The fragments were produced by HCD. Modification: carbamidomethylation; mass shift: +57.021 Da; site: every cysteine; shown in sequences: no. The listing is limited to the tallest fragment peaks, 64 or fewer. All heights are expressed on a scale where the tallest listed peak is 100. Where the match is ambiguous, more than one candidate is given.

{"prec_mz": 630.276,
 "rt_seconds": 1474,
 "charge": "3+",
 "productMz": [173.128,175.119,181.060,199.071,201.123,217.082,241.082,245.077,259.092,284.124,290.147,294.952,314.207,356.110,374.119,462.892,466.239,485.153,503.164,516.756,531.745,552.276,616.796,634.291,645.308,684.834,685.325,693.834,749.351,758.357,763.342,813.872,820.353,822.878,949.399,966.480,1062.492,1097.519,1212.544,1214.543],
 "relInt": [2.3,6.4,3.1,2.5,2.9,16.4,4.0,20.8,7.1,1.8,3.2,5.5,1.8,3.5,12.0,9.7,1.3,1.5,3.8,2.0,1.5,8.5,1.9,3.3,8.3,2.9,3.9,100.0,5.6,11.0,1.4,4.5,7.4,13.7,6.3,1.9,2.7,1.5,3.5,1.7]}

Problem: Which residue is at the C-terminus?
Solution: Arginine, written R.

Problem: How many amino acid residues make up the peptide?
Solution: 17 residues.

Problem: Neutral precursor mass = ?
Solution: Applying (m/z − 1.00728) × 3 yields 1887.806 Da.

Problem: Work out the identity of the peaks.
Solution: 175.12: y1 | 290.15: y2 | 466.24: y8²⁺ | 516.76: y9²⁺ | 552.28: y10²⁺ | 616.80: y11²⁺ | 645.31: y12²⁺ | 693.83: y13²⁺ | 758.36: y14²⁺ | 822.88: y15²⁺ | 245.08: b2 | 374.12: b3 | 503.16: b4 | 684.83: y13-H2O²⁺ | 685.33: y13-NH3²⁺ | 749.35: y14-H2O²⁺ | 813.87: y15-H2O²⁺ | 356.11: b3-H2O | 485.15: b4-H2O | 217.08: a2 | 241.08: internal EE-H2O | 259.09: internal EE | 284.12: internal EPG

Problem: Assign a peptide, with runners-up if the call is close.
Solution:
1. DEEEPGEATGEAVREDR - high

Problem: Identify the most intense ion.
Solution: The ion at m/z 693.834 is y13²⁺, corresponding to the last 13 residues (PGEATGEAVREDR), charge 2+.

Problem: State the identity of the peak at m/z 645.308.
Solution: Assignment for m/z 645.308: y12²⁺, i.e. the last 12 residues (GEATGEAVREDR), charge 2+.